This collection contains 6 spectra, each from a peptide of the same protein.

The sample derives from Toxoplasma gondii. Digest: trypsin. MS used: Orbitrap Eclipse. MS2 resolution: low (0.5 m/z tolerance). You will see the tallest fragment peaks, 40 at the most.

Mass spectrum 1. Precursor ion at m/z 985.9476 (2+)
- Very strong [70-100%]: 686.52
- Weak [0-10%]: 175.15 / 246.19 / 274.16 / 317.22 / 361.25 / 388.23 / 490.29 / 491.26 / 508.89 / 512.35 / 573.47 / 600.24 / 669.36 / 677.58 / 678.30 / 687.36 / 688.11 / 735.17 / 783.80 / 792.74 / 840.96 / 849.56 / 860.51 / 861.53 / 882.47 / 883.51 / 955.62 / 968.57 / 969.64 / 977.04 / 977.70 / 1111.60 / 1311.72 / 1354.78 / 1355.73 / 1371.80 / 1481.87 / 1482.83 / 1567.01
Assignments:
175.15,y1
361.25,y3
490.29,y4
860.51,y8
508.89,y9++
573.47,y10++
686.52,y12++
792.74,y14++
274.16,b2
388.23,b3
600.24,b5
1111.60,b9
1354.78,y12-NH3
677.58,y12-H2O++
246.19,a2
977.04,precursor-H2O++
977.70,precursor-NH3++
491.26,y4 13C
861.53,y8 13C
1355.73,y12-NH3 13C
Possible sequences: {"C(cam)LNPDPEERPSADEVSR": "99%"}

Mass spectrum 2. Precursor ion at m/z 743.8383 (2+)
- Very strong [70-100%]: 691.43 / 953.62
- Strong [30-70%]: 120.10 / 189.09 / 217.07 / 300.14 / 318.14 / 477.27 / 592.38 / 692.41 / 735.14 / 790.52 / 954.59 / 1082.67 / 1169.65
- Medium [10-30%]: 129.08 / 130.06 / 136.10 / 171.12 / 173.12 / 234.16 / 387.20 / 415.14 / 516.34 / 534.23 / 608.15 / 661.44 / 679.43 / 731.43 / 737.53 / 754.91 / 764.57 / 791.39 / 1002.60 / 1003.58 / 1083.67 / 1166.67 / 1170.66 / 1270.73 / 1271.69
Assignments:
234.16,y2
477.27,y4
592.38,y5
691.43,y6
790.52,y7
953.62,y8
1082.67,y9
1169.65,y10
1270.73,y11
217.07,b2
318.14,b3
534.23,b5
129.08,y1-H2O
300.14,b3-H2O
387.20,b4-H2O
516.34,b5-H2O
679.43,b6-H2O
189.09,a2
735.14,precursor-H2O++
136.10,Y immonium
692.41,y6 13C
791.39,y7 13C
954.59,y8 13C
1083.67,y9 13C
1170.66,y10 13C
Possible sequences: {"TDTSEYVVDGWSK": "99%"}

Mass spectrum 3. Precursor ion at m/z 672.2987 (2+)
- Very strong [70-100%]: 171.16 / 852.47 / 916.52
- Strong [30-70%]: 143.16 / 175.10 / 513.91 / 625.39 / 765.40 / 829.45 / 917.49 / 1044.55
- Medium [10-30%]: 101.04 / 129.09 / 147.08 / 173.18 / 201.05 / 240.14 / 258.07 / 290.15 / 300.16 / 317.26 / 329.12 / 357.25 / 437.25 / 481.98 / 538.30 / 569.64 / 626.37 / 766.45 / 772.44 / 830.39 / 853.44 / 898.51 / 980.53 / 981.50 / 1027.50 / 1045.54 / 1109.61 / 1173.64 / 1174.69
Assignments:
175.10,y1
290.15,y2
437.25,y3
538.30,y4
625.39,y5
772.44,y6
829.45,y7
916.52,y8
1044.55,y9
1173.64,y10
171.16,b2
300.16,b3
898.51,y8-H2O
1027.50,y9-NH3
513.91,y9-H2O++
143.16,a2
626.37,y5 13C
830.39,y7 13C
917.49,y8 13C
1045.54,y9 13C
1174.69,y10 13C
Possible sequences: {"VAEQSGM(ox)STFDR": "99%"}

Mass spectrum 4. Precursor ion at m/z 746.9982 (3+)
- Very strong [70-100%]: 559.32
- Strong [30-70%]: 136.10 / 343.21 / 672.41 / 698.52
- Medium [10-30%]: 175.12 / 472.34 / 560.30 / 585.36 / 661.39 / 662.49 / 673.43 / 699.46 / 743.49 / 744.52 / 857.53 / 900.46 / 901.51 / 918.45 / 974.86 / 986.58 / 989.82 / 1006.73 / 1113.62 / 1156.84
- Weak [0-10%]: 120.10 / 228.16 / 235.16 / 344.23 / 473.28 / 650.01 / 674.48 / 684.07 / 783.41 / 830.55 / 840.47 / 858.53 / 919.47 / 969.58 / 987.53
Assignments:
175.12,y1
343.21,y3
472.34,y4
559.32,y5
743.49,y7
857.53,y8
986.58,y9
585.36,b6
840.47,y8-NH3
969.58,y9-NH3
783.41,b8-H2O
672.41,y6 or b7
120.10,F immonium
136.10,Y immonium
560.30,y5 13C
858.53,y8 13C
987.53,y9 13C
Possible sequences: {"GDPPAFSEDSSYENALSEPAR": "99%"}

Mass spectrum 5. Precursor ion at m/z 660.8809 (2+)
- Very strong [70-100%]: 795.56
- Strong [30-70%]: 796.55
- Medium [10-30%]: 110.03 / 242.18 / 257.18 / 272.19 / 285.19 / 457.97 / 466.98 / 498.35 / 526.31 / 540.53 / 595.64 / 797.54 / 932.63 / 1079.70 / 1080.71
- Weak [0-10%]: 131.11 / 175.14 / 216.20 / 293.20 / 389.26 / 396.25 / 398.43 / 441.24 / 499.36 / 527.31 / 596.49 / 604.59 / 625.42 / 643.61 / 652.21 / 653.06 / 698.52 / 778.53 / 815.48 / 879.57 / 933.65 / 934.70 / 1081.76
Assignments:
175.14,y1
272.19,y2
698.52,y6
795.56,y7
398.43,y7++
932.63,y8
466.98,y8++
1079.70,y9
540.53,y9++
604.59,y10++
242.18,b2
389.26,b3
526.31,b4
778.53,y7-NH3
498.35,a4
110.03,H immonium
527.31,b4 13C
796.55,y7 13C
933.65,y8 13C
1080.71,y9 13C
Possible sequences: {"LQFHPNALKPR": "99%"}

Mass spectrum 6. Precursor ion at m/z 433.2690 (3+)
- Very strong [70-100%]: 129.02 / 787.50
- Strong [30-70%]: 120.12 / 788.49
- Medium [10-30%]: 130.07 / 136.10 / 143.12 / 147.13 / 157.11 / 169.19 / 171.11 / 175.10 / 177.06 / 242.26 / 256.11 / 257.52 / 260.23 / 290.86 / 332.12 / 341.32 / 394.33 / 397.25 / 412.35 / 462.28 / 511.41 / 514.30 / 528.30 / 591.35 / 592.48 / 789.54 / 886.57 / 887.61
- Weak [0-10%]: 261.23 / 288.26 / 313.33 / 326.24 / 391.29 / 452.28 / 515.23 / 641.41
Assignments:
147.13,y1
260.23,y2
391.29,y3
462.28,y4
591.35,y5
787.50,y7
886.57,y8
171.11,b2
412.35,b4
511.41,b5
129.02,y1-H2O
242.26,y2-H2O
143.12,a2
394.33,b4-H2O or y7++
788.49,y7 13C
887.61,y8 13C
Possible sequences: {"VAIKVPVEAMLK": "99%"}

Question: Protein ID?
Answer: Protein kinase (TGME49_231070, S8F667).

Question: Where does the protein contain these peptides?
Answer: GDPPAFSEDSSYENALSEPAR (323-343), VAEQSGMSTFDR (390-401), TDTSEYVVDGWSK (525-537), LQFHPNALKPR (689-699), VAIKVPVEAMLK (741-752), CLNPDPEERPSADEVSR (999-1015).

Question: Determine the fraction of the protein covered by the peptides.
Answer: 7% coverage, from 86 of 1318 residues.